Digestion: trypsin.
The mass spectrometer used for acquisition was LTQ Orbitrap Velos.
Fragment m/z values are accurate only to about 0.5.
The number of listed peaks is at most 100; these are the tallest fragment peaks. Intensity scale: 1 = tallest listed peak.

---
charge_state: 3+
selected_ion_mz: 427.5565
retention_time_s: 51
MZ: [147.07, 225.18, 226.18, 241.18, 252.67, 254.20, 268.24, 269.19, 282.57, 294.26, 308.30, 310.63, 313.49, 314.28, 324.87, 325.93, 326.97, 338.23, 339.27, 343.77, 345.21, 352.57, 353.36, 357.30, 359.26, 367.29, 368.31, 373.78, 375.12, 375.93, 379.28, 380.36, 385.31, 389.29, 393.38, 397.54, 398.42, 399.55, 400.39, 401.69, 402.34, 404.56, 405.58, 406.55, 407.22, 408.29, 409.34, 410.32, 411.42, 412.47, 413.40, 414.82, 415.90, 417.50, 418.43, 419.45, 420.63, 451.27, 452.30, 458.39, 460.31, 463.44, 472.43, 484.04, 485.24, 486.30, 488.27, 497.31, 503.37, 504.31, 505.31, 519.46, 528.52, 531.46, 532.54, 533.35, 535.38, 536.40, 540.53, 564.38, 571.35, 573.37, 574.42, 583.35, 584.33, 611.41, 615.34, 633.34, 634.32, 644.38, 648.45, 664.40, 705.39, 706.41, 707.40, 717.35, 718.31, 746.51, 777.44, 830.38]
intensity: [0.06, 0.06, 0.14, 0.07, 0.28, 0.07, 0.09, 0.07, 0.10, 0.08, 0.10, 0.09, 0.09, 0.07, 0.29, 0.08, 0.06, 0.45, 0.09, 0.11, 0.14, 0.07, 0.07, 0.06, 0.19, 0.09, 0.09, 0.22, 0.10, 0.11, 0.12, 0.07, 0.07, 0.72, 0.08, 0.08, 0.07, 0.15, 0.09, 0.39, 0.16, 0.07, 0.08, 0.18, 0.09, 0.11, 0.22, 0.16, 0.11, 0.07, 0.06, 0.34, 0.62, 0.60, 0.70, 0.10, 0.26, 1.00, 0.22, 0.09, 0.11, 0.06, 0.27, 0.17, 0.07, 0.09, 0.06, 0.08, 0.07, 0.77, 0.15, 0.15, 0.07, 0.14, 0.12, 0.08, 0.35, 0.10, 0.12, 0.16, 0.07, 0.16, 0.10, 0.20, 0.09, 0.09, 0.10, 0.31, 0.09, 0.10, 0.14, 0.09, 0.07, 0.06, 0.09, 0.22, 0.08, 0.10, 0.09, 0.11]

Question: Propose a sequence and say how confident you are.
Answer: TDKGEWLLYR (99%)

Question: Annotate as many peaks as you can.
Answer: 338.23 -> y2, 345.21 -> b3, 359.26 -> b6(2+), 375.93 -> y5(2+), 402.34 -> b4, 415.90 -> b7(2+), 451.27 -> y3, 452.30 -> y3 isotope, 472.43 -> b8(2+), 564.38 -> y4, 717.35 -> b6, 718.31 -> b6 isotope, 830.38 -> b7

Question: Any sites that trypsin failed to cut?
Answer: The count is 1, after K3.